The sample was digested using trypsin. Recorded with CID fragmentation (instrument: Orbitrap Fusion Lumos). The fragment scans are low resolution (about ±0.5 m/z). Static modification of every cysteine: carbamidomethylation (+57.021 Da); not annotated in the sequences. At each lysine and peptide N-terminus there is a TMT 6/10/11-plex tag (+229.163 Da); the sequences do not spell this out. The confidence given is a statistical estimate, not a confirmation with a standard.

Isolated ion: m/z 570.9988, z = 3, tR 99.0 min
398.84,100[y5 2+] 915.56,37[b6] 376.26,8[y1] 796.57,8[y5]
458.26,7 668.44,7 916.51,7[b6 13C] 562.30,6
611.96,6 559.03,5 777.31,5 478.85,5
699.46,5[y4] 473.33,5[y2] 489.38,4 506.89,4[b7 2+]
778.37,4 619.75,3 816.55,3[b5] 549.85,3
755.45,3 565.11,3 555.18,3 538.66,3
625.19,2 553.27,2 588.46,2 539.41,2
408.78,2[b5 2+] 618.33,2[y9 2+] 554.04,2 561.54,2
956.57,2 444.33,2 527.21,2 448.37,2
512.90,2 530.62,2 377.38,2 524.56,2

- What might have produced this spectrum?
  FVPQDVPPEPK (99%)

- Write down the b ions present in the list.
  b5, b6 and b7.

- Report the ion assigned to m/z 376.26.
  m/z 376.26 corresponds to y1, i.e. the last residue (K), charge 1+.

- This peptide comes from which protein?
  PHD finger protein 14 (PHF14, O94880), residues 810 to 820.